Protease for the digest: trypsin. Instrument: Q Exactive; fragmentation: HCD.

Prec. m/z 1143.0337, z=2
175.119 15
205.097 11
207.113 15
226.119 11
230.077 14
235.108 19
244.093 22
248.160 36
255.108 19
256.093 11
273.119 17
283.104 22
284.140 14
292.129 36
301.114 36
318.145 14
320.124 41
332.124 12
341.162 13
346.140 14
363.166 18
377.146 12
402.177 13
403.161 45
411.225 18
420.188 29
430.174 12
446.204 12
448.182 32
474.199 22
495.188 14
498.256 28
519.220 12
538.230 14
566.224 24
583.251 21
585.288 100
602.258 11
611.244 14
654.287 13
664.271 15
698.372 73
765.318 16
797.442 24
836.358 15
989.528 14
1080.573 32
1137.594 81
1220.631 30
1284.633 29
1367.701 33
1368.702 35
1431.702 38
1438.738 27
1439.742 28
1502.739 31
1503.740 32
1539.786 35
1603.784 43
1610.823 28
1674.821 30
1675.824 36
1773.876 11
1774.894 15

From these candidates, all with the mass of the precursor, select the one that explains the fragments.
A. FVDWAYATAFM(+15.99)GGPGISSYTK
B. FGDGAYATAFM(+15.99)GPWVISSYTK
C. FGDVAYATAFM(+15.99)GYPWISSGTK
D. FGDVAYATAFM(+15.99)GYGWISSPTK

B

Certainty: 0.99
Labelled peaks: y2 at 248.160 | y3 at 411.225 | y4 at 498.256 | y5 at 585.288 | y6 at 698.372 | y7 at 797.442 | y9 at 1080.573 | y10 at 1137.594 | y11 at 1284.633 | y12 at 1431.702 | y13 at 1502.739 | y14 at 1603.784 | y15 at 1674.821 | b2 at 205.097 | b3 at 320.124 | b4 at 377.146 | b5 at 448.182 | b6 at 611.244 | y11-CH4SO at 1220.631 | y12-CH4SO at 1367.701 | y13-CH4SO at 1438.738 | y14-CH4SO at 1539.786 | y15-CH4SO at 1610.823 | y16-CH4SO at 1773.876 | b5-H2O at 430.174 | b7-H2O at 664.271 | b8-H2O at 765.318 | b9-H2O at 836.358 | a3 at 292.129 | a5 at 420.188 | a6 at 583.251 | int AY-CO at 207.113 | int GDG at 230.077 | int AY at 235.108 | int DGA at 244.093 | int PW at 284.140 | int GDGA at 301.114 | int GPW at 341.162 | int GAYA at 363.166 | y12-CH4SO iso1 at 1368.702 | y13-CH4SO iso1 at 1439.742 | y13 iso1 at 1503.740 | y15 iso1 at 1675.824 | y16-CH4SO iso1 at 1774.894